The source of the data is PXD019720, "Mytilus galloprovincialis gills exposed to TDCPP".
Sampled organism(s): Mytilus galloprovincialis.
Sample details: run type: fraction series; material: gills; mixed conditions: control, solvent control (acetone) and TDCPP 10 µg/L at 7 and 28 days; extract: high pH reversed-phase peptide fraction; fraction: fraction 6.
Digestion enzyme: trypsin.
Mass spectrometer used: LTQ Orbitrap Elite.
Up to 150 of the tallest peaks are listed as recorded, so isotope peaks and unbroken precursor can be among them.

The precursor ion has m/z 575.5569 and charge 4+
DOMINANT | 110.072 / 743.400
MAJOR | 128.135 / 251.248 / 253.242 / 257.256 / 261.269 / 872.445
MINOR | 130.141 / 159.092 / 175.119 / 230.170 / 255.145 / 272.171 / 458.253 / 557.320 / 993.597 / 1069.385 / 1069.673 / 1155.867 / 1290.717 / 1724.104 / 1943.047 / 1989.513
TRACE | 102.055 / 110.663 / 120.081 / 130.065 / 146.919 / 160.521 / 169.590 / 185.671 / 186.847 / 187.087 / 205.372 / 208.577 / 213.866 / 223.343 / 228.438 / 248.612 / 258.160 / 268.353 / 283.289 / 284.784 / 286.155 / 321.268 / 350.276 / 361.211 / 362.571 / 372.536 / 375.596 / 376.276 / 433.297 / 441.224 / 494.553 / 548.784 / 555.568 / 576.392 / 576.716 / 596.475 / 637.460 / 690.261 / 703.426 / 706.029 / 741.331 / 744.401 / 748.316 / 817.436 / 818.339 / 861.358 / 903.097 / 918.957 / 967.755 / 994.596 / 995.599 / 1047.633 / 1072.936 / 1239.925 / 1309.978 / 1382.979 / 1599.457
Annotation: 175.12 = y1, 272.17 = y2, 458.25 = y3, 557.32 = y4, 743.40 = y5, 872.45 = y6, 361.21 = b1, 1290.72 = b7, 255.15 = y2-NH3, 441.22 = y3-NH3, 102.06 = imm E, 110.07 = imm H, 159.09 = imm W, 230.17 = whole tag, 128.14 = reporter ion, 130.14 = reporter ion, 744.40 = y5 isotope
Candidate sequences:
  (tmt)-MK(tmt)DLETNHEWVWPR (confidence 99%)
Mods: a TMT 6/10/11-plex tag on the N-terminus and a TMT 6/10/11-plex tag on K2
Formula: C99[13C]8H161N25[15N]2O27S
Monoisotopic mass: 2298.1985 Da
Backbone bonds with an ion: 8 of 13
Species: Mytilus galloprovincialis